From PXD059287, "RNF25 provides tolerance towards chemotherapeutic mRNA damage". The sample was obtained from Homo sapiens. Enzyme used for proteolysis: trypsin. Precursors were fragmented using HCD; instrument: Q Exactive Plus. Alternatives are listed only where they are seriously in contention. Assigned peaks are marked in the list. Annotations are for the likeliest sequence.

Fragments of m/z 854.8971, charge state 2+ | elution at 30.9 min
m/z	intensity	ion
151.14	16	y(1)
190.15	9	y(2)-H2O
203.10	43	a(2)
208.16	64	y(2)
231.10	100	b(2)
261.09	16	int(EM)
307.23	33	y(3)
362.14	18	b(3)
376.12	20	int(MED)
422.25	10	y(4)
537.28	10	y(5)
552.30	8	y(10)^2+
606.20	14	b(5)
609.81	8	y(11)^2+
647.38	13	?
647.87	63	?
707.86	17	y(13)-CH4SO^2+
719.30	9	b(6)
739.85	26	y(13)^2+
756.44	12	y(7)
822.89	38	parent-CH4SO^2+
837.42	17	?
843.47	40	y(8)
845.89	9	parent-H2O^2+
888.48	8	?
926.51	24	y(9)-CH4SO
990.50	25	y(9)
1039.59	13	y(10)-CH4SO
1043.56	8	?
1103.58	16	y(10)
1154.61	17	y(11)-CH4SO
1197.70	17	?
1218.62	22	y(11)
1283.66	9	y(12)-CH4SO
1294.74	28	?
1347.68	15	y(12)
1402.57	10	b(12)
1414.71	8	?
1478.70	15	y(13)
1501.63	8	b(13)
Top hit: TEMEDLM[Oxidation]SSK[Label:2H(4)]DDVGK[Label:2H(4)]
Match confidence: confident, 99%
Mods: oxidation on M7, a SILAC label on K10 and a SILAC label on K15
Elemental formula: C67H105[2H]8N17O30S2
Calculated monoisotopic mass: 1707.7783 Da
Precursor mass error: +0.8 ppm
Share of listed intensity explained: 81%
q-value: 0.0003
Taxon: Homo sapiens
Order not shown by the fragments: T1-E2, S9-K10